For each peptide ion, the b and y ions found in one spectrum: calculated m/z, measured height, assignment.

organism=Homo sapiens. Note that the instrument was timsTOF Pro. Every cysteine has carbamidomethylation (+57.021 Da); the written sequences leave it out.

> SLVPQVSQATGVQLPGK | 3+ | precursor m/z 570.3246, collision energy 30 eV
300.192	43	b3
301.187	63	y3
397.245	20	b4
400.237	60	y8 2+
414.271	28	y4
525.303	38	b5
542.330	58	y5
641.398	31	y6
698.420	49	y7
705.391	100	y14 2+
799.467	51	y8
839.462	46	b8
870.504	5	y9
910.499	24	b9
1085.595	16	y11
1184.663	19	y12

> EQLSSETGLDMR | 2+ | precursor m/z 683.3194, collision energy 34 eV
258.108	33	b2
306.159	41	y2
371.193	24	b3
421.186	28	y3
458.225	33	b4
534.270	44	y4
545.257	26	b5
591.292	26	y5
674.299	34	b6
692.340	42	y6
821.382	33	y7
908.414	35	y8
995.446	100	y9
1060.479	27	b10
1108.530	15	y10

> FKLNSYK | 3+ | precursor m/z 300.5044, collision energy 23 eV
276.171	47	b2
310.176	80	y2
389.255	24	b3
397.208	80	y3
511.251	83	y4
624.335	100	y5

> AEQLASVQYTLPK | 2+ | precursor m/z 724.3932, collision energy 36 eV
244.166	34	y2
329.146	100	b3
357.250	65	y3
442.230	52	b4
458.297	65	y4
513.267	26	b5
600.299	25	b6
621.361	93	y5
699.367	38	b7
749.419	53	y6
827.426	29	b8
848.488	40	y7
935.520	40	y8
1006.557	48	y9
1119.641	22	y10
1247.699	22	y11

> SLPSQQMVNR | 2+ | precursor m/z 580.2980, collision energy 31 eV
289.162	20	y2
298.176	65	b3
388.230	52	y3
519.271	66	y4
641.325	53	b6
647.329	68	y5
775.388	100	y6
862.420	79	y7
871.434	38	b8
959.473	81	y8

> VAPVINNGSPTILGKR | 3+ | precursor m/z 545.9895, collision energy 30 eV
293.705	55	y5 2+
360.235	93	y3
367.234	34	b4
392.756	79	y7 2+
473.319	80	y4
578.825	60	y11 2+
586.404	100	y5
635.367	51	y12 2+
684.902	41	y13 2+
687.451	6	y6
733.428	83	y14 2+
784.504	96	y7
871.536	38	y8
928.557	30	y9
1042.600	34	y10
1156.643	25	y11